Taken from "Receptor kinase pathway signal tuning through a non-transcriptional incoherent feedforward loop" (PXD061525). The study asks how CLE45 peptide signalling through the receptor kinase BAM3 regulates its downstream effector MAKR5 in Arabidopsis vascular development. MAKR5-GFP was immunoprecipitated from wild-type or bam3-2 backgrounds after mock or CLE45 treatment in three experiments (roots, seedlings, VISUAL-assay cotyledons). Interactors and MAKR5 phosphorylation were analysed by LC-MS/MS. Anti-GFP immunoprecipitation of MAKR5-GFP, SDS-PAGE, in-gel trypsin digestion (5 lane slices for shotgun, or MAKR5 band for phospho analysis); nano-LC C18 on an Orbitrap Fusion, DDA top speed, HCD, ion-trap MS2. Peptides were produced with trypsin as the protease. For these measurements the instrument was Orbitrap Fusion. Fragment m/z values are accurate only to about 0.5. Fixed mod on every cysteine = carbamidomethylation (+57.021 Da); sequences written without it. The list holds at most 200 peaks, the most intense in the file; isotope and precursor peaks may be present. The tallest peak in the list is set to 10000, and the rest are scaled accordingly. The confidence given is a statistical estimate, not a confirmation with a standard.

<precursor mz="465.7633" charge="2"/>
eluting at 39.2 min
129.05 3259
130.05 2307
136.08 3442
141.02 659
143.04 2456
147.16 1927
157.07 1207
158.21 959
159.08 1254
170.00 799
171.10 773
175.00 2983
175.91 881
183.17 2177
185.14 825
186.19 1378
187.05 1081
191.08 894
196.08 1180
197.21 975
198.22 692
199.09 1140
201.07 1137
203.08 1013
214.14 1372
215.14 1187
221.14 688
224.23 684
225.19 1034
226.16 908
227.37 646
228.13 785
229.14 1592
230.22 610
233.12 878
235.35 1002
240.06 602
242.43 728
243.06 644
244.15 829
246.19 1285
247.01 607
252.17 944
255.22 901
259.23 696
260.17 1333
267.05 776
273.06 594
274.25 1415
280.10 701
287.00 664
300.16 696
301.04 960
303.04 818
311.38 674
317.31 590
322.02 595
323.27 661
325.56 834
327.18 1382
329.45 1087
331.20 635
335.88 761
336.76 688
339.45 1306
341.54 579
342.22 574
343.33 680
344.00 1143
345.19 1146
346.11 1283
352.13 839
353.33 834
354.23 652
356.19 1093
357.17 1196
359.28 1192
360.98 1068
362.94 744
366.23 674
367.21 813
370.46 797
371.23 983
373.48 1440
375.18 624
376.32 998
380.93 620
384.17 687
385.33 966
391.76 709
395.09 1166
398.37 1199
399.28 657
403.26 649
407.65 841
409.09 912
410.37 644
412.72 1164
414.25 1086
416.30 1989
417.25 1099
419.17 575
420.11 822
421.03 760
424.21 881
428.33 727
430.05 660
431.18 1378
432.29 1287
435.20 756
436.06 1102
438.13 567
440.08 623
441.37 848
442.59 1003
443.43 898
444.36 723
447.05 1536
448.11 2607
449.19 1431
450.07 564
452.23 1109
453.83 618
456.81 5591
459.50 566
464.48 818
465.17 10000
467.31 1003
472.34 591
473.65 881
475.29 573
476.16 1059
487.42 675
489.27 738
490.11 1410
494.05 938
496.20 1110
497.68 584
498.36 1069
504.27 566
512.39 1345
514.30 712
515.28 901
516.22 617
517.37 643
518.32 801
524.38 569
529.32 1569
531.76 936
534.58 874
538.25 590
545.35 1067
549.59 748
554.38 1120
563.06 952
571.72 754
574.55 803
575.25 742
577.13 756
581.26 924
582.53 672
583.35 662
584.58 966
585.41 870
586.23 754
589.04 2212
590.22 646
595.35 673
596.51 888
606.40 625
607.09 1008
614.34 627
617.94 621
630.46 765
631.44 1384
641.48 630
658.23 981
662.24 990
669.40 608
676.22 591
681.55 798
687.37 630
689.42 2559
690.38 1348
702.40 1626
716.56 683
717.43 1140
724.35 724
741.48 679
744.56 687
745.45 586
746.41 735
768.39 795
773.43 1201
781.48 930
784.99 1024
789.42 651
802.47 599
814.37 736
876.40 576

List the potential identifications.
{"QLCLGIAR": "very strong"}

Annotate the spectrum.
  175.00 y1
  246.19 y2
  359.28 y3
  416.30 y4
  529.32 y5
  689.42 y6
  802.47 y7
  515.28 b4
  384.17 b3-H2O
  214.14 a2
  456.81 precursor-H2O²⁺
  690.38 y6+i

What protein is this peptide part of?
Uncharacterized protein (Q9LHM0), residues 479 to 486; the same sequence is also encoded elsewhere (other genes: 6).

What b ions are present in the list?
b4.

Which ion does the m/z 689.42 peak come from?
Ion: y6. m/z: 689.42. Corresponds to the last 6 residues (CLGIAR), charge 1+.